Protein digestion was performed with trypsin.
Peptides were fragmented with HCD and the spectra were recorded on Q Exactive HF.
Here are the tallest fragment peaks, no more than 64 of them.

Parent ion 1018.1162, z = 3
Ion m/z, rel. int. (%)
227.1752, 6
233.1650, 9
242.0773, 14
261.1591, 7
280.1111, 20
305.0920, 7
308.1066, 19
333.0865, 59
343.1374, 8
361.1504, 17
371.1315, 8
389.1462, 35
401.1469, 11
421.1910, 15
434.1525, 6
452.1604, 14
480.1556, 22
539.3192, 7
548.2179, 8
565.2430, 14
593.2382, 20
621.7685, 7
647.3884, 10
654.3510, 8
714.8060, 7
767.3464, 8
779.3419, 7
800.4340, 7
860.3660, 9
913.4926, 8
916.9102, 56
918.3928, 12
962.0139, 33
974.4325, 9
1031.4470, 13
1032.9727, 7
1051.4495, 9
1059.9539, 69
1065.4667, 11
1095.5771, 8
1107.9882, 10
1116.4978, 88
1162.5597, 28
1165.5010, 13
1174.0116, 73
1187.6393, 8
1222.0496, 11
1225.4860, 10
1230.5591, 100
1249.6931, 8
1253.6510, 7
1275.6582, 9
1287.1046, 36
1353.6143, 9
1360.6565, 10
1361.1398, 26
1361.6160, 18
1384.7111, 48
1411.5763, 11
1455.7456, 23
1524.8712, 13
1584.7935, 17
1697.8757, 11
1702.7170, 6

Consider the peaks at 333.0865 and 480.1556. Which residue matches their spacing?
The gap comes to 147.0691. The residue that fits is phenylalanine (F), residue mass 147.0684.

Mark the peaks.
ion	m/z
internal IL	227.18
internal FI-CO	233.17
internal FI	261.16
internal C(cam)F-CO	280.11
a(3)+	305.09
internal C(cam)F	308.11
b(3)+	333.09
internal C(cam)FI	421.19
a(4)+	452.16
b(4)+	480.16
a(5)+	565.24
b(5)+	593.24
y(10)++	621.77
y(11)++	714.81
y(13)++	860.37
y(14)++	916.91
y(15)++	974.43
y(16)++	1031.45
y(17)-NH3++	1051.45
y(17)++	1059.95
y(9)-NH3+	1065.47
y(18)-NH3++	1107.99
y(18)++	1116.50
y(19)-NH3++	1165.50
y(19)++	1174.01
y(20)-NH3++	1222.05
y(20)++	1230.56
y(21)++	1287.10
y(11)-NH3+	1411.58
y(13)-NH3+	1702.72

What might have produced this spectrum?
GDC(cam)FILDLGNDIYQWC(cam)GSNSNRYER
Posterior probability: 99%

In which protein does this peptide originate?
Gelsolin (GSN, P20305), residues 203 to 227; number of other genes with the same peptide: 33.

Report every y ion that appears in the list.
y10, y11, y13, y14, y15, y16, y17, y18, y19, y20 and y21.

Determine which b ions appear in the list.
b3, b4 and b5.